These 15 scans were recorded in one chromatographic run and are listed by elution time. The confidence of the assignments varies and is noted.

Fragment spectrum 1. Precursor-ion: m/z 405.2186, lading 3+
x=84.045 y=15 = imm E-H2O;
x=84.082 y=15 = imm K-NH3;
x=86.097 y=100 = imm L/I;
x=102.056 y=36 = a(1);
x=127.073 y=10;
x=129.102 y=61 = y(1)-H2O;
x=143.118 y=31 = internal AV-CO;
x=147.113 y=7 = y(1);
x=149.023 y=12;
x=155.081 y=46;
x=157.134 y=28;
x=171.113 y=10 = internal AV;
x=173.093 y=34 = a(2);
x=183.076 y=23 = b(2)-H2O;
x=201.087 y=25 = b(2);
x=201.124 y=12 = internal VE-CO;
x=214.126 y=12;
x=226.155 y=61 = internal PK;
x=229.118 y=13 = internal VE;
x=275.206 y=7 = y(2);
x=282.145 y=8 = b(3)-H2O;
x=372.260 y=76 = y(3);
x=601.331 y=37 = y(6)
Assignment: EAVEALGGDPKK
ID confidence: 90%
PTMs: none | Monoisotopic mass: 1212.6350 Da | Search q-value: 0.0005

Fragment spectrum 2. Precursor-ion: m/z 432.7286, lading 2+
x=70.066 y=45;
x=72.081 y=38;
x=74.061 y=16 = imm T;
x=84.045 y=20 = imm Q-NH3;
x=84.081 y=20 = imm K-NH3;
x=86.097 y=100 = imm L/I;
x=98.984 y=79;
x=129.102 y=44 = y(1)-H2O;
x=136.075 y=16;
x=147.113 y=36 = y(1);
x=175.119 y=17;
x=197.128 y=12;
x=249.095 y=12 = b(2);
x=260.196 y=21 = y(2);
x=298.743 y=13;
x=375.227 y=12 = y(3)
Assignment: M(+15.99)TLQDLK
ID confidence: 98%
PTMs: oxidation on M1 | Monoisotopic mass: 863.4423 Da | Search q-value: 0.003

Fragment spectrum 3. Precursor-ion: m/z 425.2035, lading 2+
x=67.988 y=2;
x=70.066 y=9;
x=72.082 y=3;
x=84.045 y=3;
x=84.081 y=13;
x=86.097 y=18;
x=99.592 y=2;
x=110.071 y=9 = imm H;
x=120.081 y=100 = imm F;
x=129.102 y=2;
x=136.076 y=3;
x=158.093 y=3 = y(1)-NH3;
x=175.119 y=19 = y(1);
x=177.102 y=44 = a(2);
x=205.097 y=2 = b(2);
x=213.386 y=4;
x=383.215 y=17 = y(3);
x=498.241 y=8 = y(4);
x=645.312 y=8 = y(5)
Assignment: GFFDAHR
ID confidence: 99%
PTMs: none | Monoisotopic mass: 848.3929 Da | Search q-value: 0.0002

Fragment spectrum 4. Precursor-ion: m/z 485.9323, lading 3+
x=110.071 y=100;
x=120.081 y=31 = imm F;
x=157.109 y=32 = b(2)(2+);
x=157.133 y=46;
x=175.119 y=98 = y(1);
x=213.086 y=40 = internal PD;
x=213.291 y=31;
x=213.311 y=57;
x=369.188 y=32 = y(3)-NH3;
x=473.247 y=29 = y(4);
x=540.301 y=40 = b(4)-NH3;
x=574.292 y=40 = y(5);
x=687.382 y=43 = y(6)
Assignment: RRPFPDLTSPNR
ID confidence: 90%
PTMs: none | Monoisotopic mass: 1454.7742 Da | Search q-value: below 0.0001

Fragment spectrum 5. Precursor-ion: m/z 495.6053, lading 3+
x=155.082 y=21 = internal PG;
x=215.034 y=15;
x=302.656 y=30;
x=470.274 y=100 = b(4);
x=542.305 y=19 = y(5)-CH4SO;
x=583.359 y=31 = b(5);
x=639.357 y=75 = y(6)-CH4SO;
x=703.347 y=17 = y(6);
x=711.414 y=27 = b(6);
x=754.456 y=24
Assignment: RALELQAPGVM(+15.99)QR
ID confidence: 90%
PTMs: oxidation on M11 | Monoisotopic mass: 1483.7929 Da | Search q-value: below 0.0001

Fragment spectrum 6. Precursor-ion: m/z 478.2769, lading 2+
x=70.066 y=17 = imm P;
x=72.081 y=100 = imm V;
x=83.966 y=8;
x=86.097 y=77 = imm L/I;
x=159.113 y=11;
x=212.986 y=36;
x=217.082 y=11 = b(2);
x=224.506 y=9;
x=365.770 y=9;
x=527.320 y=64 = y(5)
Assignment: ESVLPPSVK
ID confidence: 90%
PTMs: none | Monoisotopic mass: 954.5386 Da | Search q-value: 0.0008

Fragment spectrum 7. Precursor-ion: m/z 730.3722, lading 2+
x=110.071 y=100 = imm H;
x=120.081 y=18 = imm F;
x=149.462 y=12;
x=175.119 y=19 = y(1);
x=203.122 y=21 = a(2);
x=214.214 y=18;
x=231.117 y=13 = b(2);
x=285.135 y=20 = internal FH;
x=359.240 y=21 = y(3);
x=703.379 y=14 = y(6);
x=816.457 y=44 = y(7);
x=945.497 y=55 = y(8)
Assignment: MVFHEITQDAIR
ID confidence: 99%
PTMs: none | Monoisotopic mass: 1458.7289 Da | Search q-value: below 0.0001

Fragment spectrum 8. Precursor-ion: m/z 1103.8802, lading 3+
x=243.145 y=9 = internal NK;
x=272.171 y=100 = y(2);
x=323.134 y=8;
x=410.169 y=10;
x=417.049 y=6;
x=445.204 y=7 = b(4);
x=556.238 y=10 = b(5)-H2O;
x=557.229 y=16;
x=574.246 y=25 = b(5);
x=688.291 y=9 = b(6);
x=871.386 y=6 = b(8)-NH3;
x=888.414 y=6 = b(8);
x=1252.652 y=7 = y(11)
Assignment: SDNKENTVTEQPVAAATTEAPAEVVAEREPR
ID confidence: 60%

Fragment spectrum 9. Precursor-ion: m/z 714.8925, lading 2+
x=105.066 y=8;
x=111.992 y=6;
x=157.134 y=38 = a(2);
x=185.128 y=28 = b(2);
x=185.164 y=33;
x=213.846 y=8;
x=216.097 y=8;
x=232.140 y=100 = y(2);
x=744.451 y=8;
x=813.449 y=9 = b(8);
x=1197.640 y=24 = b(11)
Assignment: AIADEVTIIRDGR
ID confidence: 90%
PTMs: none | Monoisotopic mass: 1427.7732 Da | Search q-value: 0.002

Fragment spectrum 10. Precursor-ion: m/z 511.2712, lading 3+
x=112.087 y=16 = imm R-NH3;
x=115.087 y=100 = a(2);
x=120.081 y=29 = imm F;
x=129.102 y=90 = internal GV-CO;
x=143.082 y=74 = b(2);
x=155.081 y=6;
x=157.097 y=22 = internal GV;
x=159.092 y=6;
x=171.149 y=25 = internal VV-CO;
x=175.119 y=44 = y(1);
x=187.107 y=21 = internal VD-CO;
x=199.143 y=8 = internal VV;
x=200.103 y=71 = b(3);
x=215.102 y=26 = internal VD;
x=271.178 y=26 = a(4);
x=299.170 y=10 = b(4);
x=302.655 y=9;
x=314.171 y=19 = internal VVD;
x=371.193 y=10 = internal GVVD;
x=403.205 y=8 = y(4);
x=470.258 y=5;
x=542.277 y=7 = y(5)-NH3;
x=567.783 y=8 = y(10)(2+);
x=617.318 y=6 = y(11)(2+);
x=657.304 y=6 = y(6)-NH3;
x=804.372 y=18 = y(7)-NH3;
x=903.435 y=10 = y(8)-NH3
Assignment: AAGVVDVVFDRGGNR
ID confidence: 90%
PTMs: none | Monoisotopic mass: 1530.7903 Da | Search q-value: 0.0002

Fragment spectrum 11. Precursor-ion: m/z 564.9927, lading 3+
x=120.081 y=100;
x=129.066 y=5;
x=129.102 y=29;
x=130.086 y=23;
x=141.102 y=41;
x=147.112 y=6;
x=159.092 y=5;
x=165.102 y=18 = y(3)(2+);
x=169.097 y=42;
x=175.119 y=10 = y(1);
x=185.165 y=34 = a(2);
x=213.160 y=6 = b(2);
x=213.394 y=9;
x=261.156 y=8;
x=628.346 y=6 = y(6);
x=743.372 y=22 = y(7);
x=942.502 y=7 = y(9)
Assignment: VLPAISAVAKDEVAGPR
ID confidence: 90%
PTMs: none | Monoisotopic mass: 1691.9570 Da | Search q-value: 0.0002

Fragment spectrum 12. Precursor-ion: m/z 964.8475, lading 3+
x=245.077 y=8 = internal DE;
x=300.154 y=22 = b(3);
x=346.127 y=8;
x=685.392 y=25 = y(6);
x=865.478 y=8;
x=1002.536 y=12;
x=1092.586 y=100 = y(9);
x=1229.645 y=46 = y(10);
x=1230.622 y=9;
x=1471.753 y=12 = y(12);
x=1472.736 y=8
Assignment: LADETGVIPAINQVELHPYFPQTALR
ID confidence: 60%

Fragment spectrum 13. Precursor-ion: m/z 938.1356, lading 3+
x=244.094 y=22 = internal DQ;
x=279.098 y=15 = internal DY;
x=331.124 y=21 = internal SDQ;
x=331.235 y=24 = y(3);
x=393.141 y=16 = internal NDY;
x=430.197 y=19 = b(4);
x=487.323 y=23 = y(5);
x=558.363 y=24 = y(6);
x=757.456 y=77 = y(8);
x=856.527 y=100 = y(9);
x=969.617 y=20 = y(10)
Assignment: VSDQIDYLTASEENDYIVAQAGVALK
ID confidence: 90%
PTMs: none | Monoisotopic mass: 2811.3814 Da | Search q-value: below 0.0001

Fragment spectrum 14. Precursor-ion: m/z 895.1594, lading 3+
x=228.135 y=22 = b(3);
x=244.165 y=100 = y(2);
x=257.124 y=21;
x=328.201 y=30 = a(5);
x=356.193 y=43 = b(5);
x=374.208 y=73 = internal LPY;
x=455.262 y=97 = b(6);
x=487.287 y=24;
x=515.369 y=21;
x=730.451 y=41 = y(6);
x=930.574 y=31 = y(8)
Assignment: GAVGAVVGTEDASAVSPTALSLPYILPK
ID confidence: 60%

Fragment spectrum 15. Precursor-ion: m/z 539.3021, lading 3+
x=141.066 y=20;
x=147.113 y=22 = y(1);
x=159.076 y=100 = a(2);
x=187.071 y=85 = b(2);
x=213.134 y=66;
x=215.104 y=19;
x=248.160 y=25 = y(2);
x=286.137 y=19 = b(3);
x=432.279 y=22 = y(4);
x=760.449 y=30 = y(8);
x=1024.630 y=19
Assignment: DAVDAITAVASAVALTK
ID confidence: 90%
PTMs: none | Monoisotopic mass: 1614.8829 Da | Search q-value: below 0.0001

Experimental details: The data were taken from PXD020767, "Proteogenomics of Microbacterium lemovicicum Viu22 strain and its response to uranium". Organism of origin: Microbacterium sp. LEw-1055. The sample: strain: Viu22. The protease here was trypsin. The mass spectrometer was Q Exactive HF.